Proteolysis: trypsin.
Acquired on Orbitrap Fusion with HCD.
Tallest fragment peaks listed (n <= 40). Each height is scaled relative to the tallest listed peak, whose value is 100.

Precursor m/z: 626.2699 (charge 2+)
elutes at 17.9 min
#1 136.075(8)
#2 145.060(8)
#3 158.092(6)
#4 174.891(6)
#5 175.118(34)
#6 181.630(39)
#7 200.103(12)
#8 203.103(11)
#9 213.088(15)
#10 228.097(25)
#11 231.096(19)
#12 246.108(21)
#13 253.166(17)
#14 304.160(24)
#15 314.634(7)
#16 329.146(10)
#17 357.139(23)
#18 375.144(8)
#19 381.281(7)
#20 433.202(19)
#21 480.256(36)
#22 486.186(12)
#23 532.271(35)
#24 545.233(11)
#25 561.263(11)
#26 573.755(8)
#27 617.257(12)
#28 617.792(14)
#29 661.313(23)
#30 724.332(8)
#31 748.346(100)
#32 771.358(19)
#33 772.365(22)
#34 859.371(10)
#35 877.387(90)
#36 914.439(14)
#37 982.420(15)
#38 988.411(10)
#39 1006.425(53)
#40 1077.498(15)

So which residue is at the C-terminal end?
Arginine, i.e. R.

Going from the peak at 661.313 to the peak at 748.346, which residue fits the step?
The residue mass of serine (S) is 87.032, which matches the gap of 87.033.

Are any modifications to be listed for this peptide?
The answer is no.

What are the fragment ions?
y1 +R at 175.118, y2 +E at 304.160, y3 +E at 433.202, y4 +V at 532.271, y5 +E at 661.313, y6 +S at 748.346, y7 +E at 877.387, y8 +E at 1006.425, b2 +SG at 145.060, b3 +T at 246.108, y1-NH3 at 158.092, y7-H2O at 859.371, y8-H2O at 988.411, y9-H2O++ at 545.233, b3-H2O at 228.097, b4-H2O at 357.139, b5-H2O at 486.186, prec-H2O++ at 617.257, internal TE-CO at 203.103, internal TE-H2O at 213.088, internal TE at 231.096

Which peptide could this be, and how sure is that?
SGTEESEVEER, very high

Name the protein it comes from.
Uncharacterized protein (At2g22795, F4IKG5), residues 158 to 168 (shared; other genes: 3).

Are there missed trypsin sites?
Missed sites: 0.

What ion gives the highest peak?
Ion y6 is the peak at m/z 748.346: the last 6 residues (SEVEER), charge 1+.